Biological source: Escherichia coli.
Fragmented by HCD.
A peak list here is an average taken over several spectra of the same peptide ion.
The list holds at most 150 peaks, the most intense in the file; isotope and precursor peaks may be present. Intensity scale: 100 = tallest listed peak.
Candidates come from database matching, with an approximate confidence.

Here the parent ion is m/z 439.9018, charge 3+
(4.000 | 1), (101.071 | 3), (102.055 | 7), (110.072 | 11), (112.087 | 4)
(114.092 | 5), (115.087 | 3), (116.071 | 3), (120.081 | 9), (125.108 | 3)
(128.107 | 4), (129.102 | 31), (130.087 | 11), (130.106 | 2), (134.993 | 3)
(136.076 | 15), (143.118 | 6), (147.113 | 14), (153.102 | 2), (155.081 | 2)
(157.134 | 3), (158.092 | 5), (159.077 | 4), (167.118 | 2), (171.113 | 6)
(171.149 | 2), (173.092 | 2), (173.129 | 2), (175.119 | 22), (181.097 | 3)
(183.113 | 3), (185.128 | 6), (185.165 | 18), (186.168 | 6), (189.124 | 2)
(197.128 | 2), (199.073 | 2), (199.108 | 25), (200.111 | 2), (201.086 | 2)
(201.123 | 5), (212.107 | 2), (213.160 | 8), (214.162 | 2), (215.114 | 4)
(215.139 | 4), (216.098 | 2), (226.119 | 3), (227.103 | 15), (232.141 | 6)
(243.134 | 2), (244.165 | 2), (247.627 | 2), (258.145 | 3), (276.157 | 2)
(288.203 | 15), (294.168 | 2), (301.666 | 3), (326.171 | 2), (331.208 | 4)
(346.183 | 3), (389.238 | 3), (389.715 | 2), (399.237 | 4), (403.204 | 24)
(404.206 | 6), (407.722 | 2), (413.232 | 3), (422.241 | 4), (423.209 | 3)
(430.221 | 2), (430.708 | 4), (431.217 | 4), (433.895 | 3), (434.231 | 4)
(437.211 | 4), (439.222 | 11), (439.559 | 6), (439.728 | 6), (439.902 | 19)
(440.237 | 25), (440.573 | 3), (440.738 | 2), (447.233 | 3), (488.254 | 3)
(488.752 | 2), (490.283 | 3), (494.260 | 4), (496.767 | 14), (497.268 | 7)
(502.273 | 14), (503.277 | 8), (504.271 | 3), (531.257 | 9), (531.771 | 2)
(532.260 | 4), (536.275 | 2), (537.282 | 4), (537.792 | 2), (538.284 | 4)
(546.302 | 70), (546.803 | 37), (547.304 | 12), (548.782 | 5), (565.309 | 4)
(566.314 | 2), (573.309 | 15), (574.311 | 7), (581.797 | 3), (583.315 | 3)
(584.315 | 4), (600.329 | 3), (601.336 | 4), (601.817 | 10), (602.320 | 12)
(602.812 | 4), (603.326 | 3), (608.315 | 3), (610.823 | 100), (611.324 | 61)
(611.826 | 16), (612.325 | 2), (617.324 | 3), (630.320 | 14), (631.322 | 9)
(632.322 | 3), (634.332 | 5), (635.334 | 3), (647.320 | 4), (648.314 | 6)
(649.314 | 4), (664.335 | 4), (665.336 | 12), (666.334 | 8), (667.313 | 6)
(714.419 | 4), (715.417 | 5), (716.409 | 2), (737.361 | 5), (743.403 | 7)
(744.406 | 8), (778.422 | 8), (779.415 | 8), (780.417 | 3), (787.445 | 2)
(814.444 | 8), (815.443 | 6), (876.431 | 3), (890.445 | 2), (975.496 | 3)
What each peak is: 175.119: y1 +R, 232.141: y2 +G, 331.208: y3 +V, 608.315: y5 +NY, 737.361: y6 +E, 447.233: y7²⁺ +R, 496.767: y8²⁺ +V, 546.302: y9²⁺ +V, 610.823: y10²⁺ +E, 227.103: b2 +PE, 326.171: b3 +V, 158.092: y1-NH3, 215.114: y2-NH3, 876.431: y7-NH3, 975.496: y8-NH3, 488.254: y8-NH3²⁺, 537.792: y9-NH3²⁺, 601.817: y10-H2O²⁺, 199.108: a2, 433.895: precursor-H2O³⁺, 434.231: precursor-NH3³⁺, 439.902: precursor³⁺, 102.055: immonium E, 112.087: immonium R-NH3, 136.076: immonium Y, 200.111: a2 isotope, 440.237: precursor³⁺ isotope, 440.573: precursor³⁺ 2nd isotope, 488.752: y8-NH3²⁺ isotope, 497.268: y8²⁺ isotope, 546.803: y9²⁺ isotope, 547.304: y9²⁺ 2nd isotope, 602.320: y10-H2O²⁺ isotope, 602.812: y10-H2O²⁺ 2nd isotope, 611.324: y10²⁺ isotope, 611.826: y10²⁺ 2nd isotope, 612.325: y10²⁺ 3rd isotope
Assignment: PEVVRENYVGR
Probability: 0.99
Other possibilities: nothing close
PTMs: none | Elemental formula: C57H92N18O18 | Matched intensity: 48% | Bond coverage: 9 of 10 | Order not fixed by the main ion series: N7-Y8